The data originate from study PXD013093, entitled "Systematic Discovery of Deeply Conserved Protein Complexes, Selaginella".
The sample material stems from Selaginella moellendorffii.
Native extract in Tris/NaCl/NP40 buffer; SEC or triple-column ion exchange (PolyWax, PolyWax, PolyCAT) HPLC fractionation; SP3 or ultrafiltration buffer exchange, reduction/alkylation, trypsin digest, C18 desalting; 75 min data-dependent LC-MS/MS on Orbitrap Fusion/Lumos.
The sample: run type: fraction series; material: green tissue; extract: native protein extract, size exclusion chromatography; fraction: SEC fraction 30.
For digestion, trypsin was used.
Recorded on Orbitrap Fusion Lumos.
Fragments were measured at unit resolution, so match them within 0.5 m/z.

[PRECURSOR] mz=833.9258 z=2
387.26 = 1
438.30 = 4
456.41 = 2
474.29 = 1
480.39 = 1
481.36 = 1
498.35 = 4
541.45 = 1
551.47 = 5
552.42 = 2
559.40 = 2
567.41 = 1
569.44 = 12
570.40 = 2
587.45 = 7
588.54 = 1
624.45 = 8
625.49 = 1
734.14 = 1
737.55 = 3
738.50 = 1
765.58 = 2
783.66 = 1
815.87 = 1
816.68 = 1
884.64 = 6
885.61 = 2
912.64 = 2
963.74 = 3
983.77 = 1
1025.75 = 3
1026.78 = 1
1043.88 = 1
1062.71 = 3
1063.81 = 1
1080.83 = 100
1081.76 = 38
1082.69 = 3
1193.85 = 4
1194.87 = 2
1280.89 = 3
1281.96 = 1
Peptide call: SLDASIPVFLGW(+3.99)DSR (good)
Modified residues: oxidation to kynurenine on W12; Calculated monoisotopic mass: 1665.8362 Da; Precursor error: +0.5 ppm; Intensity explained: 84%; Bond coverage: 7 of 14; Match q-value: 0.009; Residues the ladder does not order: S1-A4, P7-V8, W12-R15
Fragment ions: y4 at 567.41, y5 at 624.45, y6 at 737.55, y7 at 884.64, y9 at 1080.83, y10 at 1193.85, y11 at 1280.89, b6 at 587.45, b8 at 783.66, y9-18 at 1062.71, b5-18 at 456.41, b6-18 at 569.44, b10-18 at 1025.75, b6-18 M+1 at 570.40, b6 M+1 at 588.54, y5 M+1 at 625.49, y6 M+1 at 738.50, y7 M+1 at 885.61, b10-18 M+1 at 1026.78, y9-18 M+1 at 1063.81, y9 M+1 at 1081.76, y10 M+1 at 1194.87, y11 M+1 at 1281.96